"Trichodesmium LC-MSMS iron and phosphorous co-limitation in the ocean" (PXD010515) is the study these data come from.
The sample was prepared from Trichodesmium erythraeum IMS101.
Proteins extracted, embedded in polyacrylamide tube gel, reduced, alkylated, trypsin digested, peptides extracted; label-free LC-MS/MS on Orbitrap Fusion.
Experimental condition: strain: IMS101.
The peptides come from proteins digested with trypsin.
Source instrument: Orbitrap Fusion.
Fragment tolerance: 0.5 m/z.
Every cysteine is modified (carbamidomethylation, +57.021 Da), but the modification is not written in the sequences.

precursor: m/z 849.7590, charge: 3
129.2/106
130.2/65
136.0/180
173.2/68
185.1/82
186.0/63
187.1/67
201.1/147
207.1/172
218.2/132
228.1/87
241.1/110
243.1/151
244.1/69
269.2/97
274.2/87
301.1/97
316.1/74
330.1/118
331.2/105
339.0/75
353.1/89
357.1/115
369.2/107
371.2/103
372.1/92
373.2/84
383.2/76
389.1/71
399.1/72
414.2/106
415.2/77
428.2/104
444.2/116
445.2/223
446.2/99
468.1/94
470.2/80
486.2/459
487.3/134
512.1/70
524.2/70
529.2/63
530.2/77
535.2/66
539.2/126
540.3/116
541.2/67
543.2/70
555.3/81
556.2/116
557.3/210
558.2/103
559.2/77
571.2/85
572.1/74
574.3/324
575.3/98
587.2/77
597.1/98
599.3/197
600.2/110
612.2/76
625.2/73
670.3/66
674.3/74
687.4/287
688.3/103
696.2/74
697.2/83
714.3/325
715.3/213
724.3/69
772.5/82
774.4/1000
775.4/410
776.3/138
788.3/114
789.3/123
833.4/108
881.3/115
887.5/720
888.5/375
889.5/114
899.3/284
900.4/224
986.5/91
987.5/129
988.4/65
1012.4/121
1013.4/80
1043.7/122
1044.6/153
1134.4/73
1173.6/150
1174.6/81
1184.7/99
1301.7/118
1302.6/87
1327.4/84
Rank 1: AYPSWDIDGQLEEGVISLENLAK 0.99
Formula: C114H175N27O39 | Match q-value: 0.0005 | Taxon: Trichodesmium erythraeum | Observed mass: 2546.255 Da | Order not fixed by the main ion series: A1-I7, D8-L11, A22-K23
Interpreted peaks:
136.0  imm(Y)
201.1  y2-NH3+
207.1  a2+
218.2  y2+
331.2  y3+
428.2  y4-NH3+
445.2  y4+
574.3  y5+
575.3  y5+ isotope
587.2  b5-H2O+
670.3  y6-NH3+
687.4  y6+
774.4  y7+
775.4  y7+ isotope
833.4  b7+
887.5  y8+
888.5  y8+ isotope
986.5  y9+
987.5  b18++
1043.7  y10+
1301.7  y12+
1302.6  y12+ isotope